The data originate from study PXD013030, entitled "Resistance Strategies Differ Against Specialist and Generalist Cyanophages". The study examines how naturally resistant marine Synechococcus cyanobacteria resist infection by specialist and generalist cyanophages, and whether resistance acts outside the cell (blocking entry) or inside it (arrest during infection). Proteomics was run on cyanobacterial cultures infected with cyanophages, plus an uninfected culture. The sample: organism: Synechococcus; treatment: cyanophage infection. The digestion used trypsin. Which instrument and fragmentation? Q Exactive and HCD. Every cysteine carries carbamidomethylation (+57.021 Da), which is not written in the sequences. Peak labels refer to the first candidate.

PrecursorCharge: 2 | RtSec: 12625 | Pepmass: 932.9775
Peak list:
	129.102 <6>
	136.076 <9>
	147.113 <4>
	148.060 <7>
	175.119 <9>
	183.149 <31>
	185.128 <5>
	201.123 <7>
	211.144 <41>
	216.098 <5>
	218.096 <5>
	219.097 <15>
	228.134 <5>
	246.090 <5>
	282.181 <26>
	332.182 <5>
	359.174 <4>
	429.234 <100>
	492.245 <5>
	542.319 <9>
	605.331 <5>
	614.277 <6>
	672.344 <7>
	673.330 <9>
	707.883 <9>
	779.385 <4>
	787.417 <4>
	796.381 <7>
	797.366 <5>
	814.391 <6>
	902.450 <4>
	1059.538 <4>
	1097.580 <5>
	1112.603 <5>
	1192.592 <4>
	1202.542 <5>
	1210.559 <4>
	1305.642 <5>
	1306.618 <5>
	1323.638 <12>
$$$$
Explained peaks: 148.060 -> y1 | 219.097 -> y2 | 332.182 -> y3 | 429.234 -> y4 | 542.319 -> y5 | 201.123 -> b2 | 1210.559 -> b11 | 1323.638 -> b12 | 614.277 -> b6-18 | 814.391 -> b8-18 | 1305.642 -> b12-18 | 1306.618 -> b12-17 | 183.149 -> IP-28 internal | 185.128 -> LA internal | 211.144 -> IP internal | 216.098 -> NT internal | 228.134 -> LN internal | 282.181 -> PLA internal | 492.245 -> IYTN internal | 136.076 -> imm. Y
Peptide call: SLNTESSIYTNIIPLAE (prob. 0.90)
Molecular formula: C82H133N19O30 | Calculated mass: 1863.9466 Da | Precursor error: -3.3 ppm | Bond coverage: 7 of 16 | Observed mass: 1863.940 Da | Residues whose order the peaks leave open: S1-L2, N3-N11